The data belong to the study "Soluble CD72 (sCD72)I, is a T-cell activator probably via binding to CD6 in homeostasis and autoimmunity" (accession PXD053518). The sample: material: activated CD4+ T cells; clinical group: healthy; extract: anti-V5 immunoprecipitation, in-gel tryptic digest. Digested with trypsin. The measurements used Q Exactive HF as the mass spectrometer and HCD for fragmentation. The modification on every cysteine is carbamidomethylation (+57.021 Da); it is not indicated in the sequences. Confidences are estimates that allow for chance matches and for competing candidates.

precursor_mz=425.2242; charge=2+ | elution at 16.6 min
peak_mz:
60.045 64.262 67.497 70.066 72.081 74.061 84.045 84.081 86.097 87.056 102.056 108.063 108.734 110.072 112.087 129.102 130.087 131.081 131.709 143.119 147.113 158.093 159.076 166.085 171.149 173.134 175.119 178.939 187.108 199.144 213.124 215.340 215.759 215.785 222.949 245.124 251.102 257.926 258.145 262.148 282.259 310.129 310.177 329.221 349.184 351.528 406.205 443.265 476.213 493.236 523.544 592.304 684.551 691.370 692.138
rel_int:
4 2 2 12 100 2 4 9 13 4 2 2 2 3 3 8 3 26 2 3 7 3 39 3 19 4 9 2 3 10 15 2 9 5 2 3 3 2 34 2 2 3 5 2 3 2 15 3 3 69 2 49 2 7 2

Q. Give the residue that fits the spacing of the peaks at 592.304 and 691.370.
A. The gap equals 99.066 and corresponds to valine (V), which has a residue mass of 99.068.

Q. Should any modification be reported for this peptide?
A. The answer is no.

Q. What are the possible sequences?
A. {"SAVVSGSSR": 0.99}

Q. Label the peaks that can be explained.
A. {"V immonium": 72.081, "y5": 493.236, "y6": 592.304, "b2": 159.076, "b3": 258.145, "a2": 131.081, "VV-CO internal": 171.149, "y4": 406.205, "VV internal": 199.144, "y1": 175.119, "y7": 691.370, "a1": 60.045, "R-NH3 immonium": 112.087, "VS internal": 187.108, "y3": 349.184, "y1-NH3": 158.093, "y2-NH3": 245.124, "y5-NH3": 476.213, "y2": 262.148}

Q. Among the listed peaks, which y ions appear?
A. y1, y2, y3, y4, y5, y6 and y7.